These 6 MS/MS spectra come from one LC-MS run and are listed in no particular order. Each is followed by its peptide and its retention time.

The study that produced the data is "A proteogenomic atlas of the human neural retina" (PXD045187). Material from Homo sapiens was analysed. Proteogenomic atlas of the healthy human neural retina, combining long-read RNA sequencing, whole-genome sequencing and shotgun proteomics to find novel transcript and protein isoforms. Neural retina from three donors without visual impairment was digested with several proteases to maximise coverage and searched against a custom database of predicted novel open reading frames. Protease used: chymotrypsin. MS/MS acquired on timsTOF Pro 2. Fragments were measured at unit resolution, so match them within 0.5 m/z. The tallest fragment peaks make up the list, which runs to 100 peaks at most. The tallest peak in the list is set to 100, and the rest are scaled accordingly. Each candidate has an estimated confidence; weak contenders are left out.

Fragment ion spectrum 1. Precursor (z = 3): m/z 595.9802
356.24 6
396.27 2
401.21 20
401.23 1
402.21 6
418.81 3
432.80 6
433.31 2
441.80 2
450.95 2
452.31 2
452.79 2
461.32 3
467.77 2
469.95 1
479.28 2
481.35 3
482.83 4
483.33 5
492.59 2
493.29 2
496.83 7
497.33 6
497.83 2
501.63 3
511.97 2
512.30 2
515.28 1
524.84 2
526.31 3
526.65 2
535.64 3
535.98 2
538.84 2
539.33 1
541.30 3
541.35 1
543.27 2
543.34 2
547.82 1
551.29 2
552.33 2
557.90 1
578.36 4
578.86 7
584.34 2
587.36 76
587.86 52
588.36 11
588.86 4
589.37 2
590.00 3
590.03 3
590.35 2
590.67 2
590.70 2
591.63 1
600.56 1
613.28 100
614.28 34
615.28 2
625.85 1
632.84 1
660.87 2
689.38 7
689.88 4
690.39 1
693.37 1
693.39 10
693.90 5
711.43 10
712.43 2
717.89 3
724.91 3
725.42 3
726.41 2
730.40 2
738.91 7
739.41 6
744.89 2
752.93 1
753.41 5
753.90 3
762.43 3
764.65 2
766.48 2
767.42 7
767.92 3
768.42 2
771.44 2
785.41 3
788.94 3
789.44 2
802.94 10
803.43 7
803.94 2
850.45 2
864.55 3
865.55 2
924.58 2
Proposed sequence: REDPDPRKVNLGVGAY - 99%
Assignments:
613.28 → b(5)+
587.36 → y(11)++
614.28 → b(5)+ iso1
401.21 → b(3)+
802.94 → b(15)++
693.39 → y(7)+ or y(13)++
Eluted at 20.3 min

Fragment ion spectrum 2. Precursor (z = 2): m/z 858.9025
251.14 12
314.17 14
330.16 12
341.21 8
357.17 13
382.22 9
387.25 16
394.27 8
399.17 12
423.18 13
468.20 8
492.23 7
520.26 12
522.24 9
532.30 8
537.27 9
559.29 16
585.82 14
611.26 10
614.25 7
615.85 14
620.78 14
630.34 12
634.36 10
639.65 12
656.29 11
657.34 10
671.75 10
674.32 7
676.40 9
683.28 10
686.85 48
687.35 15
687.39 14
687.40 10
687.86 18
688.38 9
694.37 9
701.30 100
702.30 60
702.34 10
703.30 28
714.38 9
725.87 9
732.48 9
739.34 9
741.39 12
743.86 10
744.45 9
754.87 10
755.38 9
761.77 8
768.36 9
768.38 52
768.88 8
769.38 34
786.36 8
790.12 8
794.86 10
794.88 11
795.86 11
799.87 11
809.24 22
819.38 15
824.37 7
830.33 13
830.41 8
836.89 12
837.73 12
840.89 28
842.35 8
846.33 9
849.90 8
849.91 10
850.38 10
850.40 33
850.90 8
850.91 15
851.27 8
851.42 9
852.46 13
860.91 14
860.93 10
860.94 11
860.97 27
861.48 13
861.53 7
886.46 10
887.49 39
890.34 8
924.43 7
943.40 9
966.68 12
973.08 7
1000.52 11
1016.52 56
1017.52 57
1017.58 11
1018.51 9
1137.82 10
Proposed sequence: KEEATKSIEPGSDYY - 99%
Assignments:
701.30 → y(6)+
702.30 → y(6)+ iso1
1016.52 → b(9)+
768.38 → b(14)++
686.85 → b(13)++
887.49 → b(8)+
387.25 → b(3)+
559.29 → b(5)+
687.35 → b(6)+
830.33 → y(7)+
630.34 → y(11)++
794.88 → y(14)++
683.28 → y(6)-H2O+
849.91 → p-H2O++
943.40 → y(8)+
Eluted at 16.6 min

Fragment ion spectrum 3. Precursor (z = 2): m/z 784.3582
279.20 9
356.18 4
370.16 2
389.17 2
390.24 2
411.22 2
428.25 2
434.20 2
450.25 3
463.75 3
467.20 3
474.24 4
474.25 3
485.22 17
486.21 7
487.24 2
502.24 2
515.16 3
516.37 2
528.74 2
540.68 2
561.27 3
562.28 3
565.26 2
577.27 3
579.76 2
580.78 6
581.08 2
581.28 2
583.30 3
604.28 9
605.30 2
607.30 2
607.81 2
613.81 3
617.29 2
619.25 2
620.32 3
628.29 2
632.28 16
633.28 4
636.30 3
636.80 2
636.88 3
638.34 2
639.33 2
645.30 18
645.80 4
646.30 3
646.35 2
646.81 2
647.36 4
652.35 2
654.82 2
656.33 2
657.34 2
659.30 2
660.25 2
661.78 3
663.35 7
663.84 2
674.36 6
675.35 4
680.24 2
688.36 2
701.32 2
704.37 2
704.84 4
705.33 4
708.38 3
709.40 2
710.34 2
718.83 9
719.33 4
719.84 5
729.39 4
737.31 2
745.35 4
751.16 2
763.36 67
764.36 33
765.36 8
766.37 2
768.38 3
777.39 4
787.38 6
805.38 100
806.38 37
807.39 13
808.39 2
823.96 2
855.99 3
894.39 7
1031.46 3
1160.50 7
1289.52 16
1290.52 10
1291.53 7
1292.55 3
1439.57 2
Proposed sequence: KTEDSLMPEEEFL - 99%
Assignments:
805.38 → b(7)+
763.36 → y(6)+
806.38 → b(7)+ iso1
764.36 → y(6)+ iso1
645.30 → b(11)++
1289.52 → b(11)+
1290.52 → b(11)+ iso1
718.83 → b(12)++
279.20 → y(2)+
894.39 → y(7)+
1160.50 → b(10)+
787.38 → b(7)-H2O+
674.36 → b(6)+
745.35 → y(6)-H2O+
474.24 → b(4)+
777.39 → a(7)+
561.27 → b(5)+
1031.46 → b(9)+
390.24 → y(3)-H2O+
1439.57 → y(12)+
657.34 → b(6)-NH3+
656.33 → b(6)-H2O+
Eluted at 34.1 min

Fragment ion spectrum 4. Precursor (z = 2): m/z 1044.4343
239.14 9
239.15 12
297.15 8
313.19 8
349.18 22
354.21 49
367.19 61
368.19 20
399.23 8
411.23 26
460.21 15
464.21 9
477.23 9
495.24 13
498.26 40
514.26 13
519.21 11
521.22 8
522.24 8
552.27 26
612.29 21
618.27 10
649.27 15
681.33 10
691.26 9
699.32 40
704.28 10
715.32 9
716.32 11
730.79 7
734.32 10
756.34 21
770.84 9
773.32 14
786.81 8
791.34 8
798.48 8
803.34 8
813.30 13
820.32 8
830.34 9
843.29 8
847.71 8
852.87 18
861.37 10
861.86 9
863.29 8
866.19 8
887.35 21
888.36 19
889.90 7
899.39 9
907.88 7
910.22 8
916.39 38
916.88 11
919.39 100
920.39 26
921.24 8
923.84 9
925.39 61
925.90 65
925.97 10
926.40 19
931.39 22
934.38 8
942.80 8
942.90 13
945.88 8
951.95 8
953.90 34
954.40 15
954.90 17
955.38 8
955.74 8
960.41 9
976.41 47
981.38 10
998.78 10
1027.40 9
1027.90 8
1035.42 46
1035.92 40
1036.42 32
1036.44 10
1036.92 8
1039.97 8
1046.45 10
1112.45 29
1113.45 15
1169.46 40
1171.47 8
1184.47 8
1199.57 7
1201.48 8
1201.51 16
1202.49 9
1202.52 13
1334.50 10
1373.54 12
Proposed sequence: GQPAGSGGSGYGPQGDYGQQGY - 99%
Assignments:
919.39 → b(11)+
367.19 → y(3)+
354.21 → b(4)+
976.41 → b(12)+
1035.42 → p-H2O++
699.32 → b(9)+
498.26 → b(6)+
1169.46 → y(11)+
1112.45 → y(10)+
552.27 → y(5)+
920.39 → b(11)+ iso1
411.23 → b(5)+
349.18 → y(3)-H2O+
612.29 → b(8)+
756.34 → b(10)+
887.35 → y(8)+
368.19 → y(3)+ iso1
1201.51 → b(14)+
1113.45 → y(10)+ iso1
495.24 → y(4)+
813.30 → y(7)-NH3+
1373.54 → b(16)+
239.15 → y(2)+
681.33 → b(9)-H2O+
477.23 → y(4)-H2O+
1202.49 → b(14)+ iso1
715.32 → y(6)+
830.34 → y(7)+
1184.47 → b(14)-NH3+
Eluted at 19.5 min

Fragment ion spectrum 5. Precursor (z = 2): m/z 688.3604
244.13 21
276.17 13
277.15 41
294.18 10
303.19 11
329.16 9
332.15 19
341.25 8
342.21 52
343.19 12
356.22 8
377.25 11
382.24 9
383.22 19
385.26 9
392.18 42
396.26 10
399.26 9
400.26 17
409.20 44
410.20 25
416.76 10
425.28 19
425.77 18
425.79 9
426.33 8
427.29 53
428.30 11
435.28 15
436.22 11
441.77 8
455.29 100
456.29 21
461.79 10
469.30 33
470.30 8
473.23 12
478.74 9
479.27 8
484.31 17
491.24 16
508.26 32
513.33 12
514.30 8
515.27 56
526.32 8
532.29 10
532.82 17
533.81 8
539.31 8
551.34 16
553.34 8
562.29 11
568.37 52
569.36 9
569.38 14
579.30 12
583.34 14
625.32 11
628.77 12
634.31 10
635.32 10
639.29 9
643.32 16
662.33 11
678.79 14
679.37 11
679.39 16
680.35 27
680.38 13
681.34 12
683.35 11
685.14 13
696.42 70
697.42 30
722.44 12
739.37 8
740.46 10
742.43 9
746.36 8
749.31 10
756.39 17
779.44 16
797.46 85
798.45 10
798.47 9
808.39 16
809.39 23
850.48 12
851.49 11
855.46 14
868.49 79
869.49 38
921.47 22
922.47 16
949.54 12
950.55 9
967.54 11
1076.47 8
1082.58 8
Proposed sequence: VQNIIQTAVDQF - 99%
Assignments:
455.29 → b(4)+
797.46 → b(7)+
868.49 → b(8)+
696.42 → b(6)+
427.29 → a(4)+
342.21 → b(3)+
568.37 → b(5)+
409.20 → y(3)+
392.18 → y(3)-NH3+
277.15 → y(2)-NH3+
869.49 → b(8)+ iso1
508.26 → y(4)+
697.42 → b(6)+ iso1
680.35 → y(6)+
921.47 → y(8)+
456.29 → b(4)+ iso1
779.44 → b(7)-H2O+
922.47 → y(8)+ iso1
808.39 → y(7)+
491.24 → y(4)-NH3+
551.34 → b(5)-NH3+
276.17 → y(2)-H2O+
579.30 → y(5)+
949.54 → b(9)-H2O+
850.48 → b(8)-H2O+
967.54 → b(9)+
662.33 → y(6)-H2O+
562.29 → y(5)-NH3+
294.18 → y(2)+
798.45 → b(7)+ iso1
569.36 → b(5)+ iso1
1082.58 → b(10)+
Eluted at 41.8 min

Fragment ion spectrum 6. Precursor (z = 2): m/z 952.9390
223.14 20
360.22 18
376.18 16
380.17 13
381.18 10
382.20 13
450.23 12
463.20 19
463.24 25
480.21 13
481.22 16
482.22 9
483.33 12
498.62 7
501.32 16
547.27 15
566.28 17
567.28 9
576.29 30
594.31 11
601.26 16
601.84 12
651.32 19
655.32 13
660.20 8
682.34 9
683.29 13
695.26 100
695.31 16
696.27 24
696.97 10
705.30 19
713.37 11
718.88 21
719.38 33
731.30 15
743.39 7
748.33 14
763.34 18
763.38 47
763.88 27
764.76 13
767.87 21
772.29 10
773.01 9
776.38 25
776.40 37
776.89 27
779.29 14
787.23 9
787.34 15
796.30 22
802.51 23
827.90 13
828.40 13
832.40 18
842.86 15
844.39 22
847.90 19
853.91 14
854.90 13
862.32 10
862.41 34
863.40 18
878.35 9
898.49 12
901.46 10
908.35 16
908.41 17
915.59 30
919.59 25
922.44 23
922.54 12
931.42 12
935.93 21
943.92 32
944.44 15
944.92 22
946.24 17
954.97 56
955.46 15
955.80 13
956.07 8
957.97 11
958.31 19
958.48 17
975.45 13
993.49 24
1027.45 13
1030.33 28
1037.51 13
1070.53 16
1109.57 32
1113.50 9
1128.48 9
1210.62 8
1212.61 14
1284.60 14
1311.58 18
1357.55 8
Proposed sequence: SYETIGKTTKTPEDGDY - 99%
Assignments:
695.26 → y(6)+
763.38 → y(14)++
776.40 → b(14)++
862.41 → b(8)-H2O+ or b(16)++
1109.57 → b(10)+
943.92 → p-H2O++
576.29 → b(5)-H2O+
463.24 → b(4)-H2O+
796.30 → y(7)+
223.14 → a(2)+
651.32 → b(6)+
1311.58 → y(12)+
566.28 → a(5)+
481.22 → b(4)+
779.29 → b(7)+
827.90 → y(15)++
380.17 → b(3)+
594.31 → b(5)+
1210.62 → b(11)+
Eluted at 15.8 min